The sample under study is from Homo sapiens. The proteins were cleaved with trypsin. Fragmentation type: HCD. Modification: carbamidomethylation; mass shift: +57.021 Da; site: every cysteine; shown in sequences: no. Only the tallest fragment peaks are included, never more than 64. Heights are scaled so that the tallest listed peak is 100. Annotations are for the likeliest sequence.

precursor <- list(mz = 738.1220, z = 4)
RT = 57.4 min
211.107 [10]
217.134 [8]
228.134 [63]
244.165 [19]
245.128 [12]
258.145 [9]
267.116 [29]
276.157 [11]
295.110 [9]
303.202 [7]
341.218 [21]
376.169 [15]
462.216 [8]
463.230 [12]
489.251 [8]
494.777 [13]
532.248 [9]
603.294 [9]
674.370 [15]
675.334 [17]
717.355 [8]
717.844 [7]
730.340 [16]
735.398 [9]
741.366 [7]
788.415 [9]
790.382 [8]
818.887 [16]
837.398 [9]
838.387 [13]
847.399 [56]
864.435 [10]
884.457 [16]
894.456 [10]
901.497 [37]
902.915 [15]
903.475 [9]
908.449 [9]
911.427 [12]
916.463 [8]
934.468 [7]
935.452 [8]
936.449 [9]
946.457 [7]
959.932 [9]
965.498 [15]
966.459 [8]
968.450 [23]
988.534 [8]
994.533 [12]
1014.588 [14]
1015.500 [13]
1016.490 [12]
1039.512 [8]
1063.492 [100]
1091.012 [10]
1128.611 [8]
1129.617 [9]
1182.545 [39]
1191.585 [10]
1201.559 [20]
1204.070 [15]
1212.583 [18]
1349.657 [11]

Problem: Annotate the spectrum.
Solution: 303.20: y3 | 463.23: y4 | 837.40: y7 | 1063.49: y9 | 532.25: y9^2 | 1191.59: y10 | 1349.66: y12 | 675.33: y12^2 | 790.38: y14^2 | 818.89: y15^2 | 847.40: y16^2 | 911.43: y17^2 | 968.45: y18^2 | 1212.58: y22^2 | 228.13: b2 | 341.22: b3 | 901.50: b8 | 1014.59: b9 | 838.39: y16-H2O^2 | 902.92: y17-NH3^2 | 959.93: y18-NH3^2 | 1204.07: y22-NH3^2 | 211.11: b2-NH3 | 217.13: PF-CO internal | 245.13: PF internal | 376.17: PFM internal | 489.25: PFMI internal | 603.29: PFMIN internal

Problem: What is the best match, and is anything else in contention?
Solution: INIGKPFMINQGGTEGTKPECTLCGVK
Probability correct: 99%
Alternatives: n/a

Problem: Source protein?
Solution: Zinc finger homeobox protein 4 (ZFHX4, Q86UP3), residues 2944 to 2970.